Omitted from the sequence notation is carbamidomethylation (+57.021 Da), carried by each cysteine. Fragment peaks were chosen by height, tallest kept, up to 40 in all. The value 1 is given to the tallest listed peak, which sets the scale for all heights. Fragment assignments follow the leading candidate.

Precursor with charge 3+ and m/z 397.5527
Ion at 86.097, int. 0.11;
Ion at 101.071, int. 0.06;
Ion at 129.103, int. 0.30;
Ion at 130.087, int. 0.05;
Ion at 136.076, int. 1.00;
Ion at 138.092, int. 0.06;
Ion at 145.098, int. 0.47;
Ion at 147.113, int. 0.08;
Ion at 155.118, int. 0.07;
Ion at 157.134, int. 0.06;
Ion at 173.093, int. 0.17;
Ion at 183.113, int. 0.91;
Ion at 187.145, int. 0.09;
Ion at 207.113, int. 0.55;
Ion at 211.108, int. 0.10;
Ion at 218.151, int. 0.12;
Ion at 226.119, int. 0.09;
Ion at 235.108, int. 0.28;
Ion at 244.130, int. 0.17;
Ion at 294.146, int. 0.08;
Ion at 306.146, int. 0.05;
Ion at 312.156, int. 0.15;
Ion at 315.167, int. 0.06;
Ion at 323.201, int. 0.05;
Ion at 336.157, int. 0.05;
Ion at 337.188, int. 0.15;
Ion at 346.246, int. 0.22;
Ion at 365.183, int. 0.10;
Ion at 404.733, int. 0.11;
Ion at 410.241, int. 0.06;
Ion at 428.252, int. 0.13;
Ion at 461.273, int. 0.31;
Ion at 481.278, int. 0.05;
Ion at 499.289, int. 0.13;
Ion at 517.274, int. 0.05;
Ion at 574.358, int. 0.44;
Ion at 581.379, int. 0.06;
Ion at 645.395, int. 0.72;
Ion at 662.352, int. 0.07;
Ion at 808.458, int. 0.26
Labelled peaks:
147.113  y1
218.151  y2
346.246  y3
461.273  y4
574.358  y5
645.395  y6
323.201  y6^2
808.458  y7
404.733  y7^2
211.108  b2
312.156  b3
129.103  y1-H2O
130.087  y1-NH3
294.146  b3-H2O
365.183  b4-H2O
183.113  a2
145.098  internal TA-CO
173.093  internal TA
207.113  internal AY-CO
235.108  internal AY
244.130  internal DK
306.146  internal AYA
315.167  internal DKA
336.157  internal TAY
428.252  internal ALDK
86.097  imm. L/I
136.076  imm. Y
Peptide call: [-18.0106]-EVTAYALDKAK
How sure: 0.99
Lower-ranked matches: n/a
Theoretical neutral mass: 1189.6343 Da; Mass error: +1.7 ppm; Backbone bonds with an ion: 9 of 10; Neutral mass: 1189.636 Da; Order not shown by the fragments: E1-V2

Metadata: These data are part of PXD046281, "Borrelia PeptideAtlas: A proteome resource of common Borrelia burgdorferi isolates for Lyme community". Sampled organism(s): Borreliella burgdorferi. Recorded for this sample: run type: fraction series; strain: B31-5A4; extract: total proteome, high pH reversed-phase fractionation; fraction: fraction 12.